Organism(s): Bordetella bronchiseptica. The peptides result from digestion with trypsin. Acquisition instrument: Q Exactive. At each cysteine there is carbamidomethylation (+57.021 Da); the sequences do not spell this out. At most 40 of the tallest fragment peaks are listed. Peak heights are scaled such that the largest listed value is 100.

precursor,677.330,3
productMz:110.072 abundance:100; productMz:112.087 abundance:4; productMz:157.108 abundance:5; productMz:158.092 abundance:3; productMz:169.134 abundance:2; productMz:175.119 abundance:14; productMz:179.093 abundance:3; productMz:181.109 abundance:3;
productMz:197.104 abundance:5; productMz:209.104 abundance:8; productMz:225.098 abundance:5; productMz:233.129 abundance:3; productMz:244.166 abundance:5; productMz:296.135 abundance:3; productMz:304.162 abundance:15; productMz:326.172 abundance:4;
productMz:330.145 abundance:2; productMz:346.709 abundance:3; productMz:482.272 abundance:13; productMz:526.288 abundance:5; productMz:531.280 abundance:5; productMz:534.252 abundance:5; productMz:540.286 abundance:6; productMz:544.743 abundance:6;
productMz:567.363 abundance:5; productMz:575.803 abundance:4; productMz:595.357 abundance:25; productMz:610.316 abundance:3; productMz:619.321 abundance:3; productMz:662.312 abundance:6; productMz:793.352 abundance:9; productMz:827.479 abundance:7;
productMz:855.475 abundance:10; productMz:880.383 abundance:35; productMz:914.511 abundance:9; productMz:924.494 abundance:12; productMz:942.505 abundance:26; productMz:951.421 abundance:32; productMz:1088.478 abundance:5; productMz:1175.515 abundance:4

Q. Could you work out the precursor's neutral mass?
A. Result 2028.968 Da; calc: (m/z − 1.00728) × 3.

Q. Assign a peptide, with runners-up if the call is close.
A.
  RPVEIPYSHASMQTEER (confidence 0.99)

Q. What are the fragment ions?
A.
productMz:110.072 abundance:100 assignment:imm(H); productMz:112.087 abundance:4 assignment:imm(R-NH3); productMz:157.108 abundance:5 assignment:y1-H2O+; productMz:158.092 abundance:3 assignment:y1-NH3+; productMz:169.134 abundance:2 assignment:?; productMz:175.119 abundance:14 assignment:y1+; productMz:179.093 abundance:3 assignment:?; productMz:181.109 abundance:3 assignment:internal HA-CO;
productMz:197.104 abundance:5 assignment:internal SH-CO; productMz:209.104 abundance:8 assignment:internal HA; productMz:225.098 abundance:5 assignment:internal SH; productMz:233.129 abundance:3 assignment:b4-NH3++; productMz:244.166 abundance:5 assignment:?; productMz:296.135 abundance:3 assignment:internal SHA; productMz:304.162 abundance:15 assignment:y2+; productMz:326.172 abundance:4 assignment:internal PVE;
productMz:330.145 abundance:2 assignment:?; productMz:346.709 abundance:3 assignment:b6++; productMz:482.272 abundance:13 assignment:b4+; productMz:526.288 abundance:5 assignment:?; productMz:531.280 abundance:5 assignment:b9-H2O++; productMz:534.252 abundance:5 assignment:y4+; productMz:540.286 abundance:6 assignment:b9++; productMz:544.743 abundance:6 assignment:y9++;
productMz:567.363 abundance:5 assignment:a5+; productMz:575.803 abundance:4 assignment:b10++; productMz:595.357 abundance:25 assignment:b5+; productMz:610.316 abundance:3 assignment:b11-H2O++; productMz:619.321 abundance:3 assignment:b11++; productMz:662.312 abundance:6 assignment:y5+; productMz:793.352 abundance:9 assignment:y6+; productMz:827.479 abundance:7 assignment:a7+;
productMz:855.475 abundance:10 assignment:b7+; productMz:880.383 abundance:35 assignment:y7+; productMz:914.511 abundance:9 assignment:a8+; productMz:924.494 abundance:12 assignment:b8-H2O+; productMz:942.505 abundance:26 assignment:b8+; productMz:951.421 abundance:32 assignment:y8+; productMz:1088.478 abundance:5 assignment:y9+; productMz:1175.515 abundance:4 assignment:y10+

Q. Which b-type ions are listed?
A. b4, b5, b6, b7, b8, b9, b10 and b11.

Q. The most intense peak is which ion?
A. m/z 110.072 corresponds to imm(H), i.e. the immonium ion of histidine.

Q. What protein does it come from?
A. Anthranilate synthase component 1 (trpE, A0ABR4RLE2), residues 205 to 221.

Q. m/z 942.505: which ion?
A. The annotation at m/z 942.505 is b8+, which stands for the first 8 residues (RPVEIPYS), charge 1+.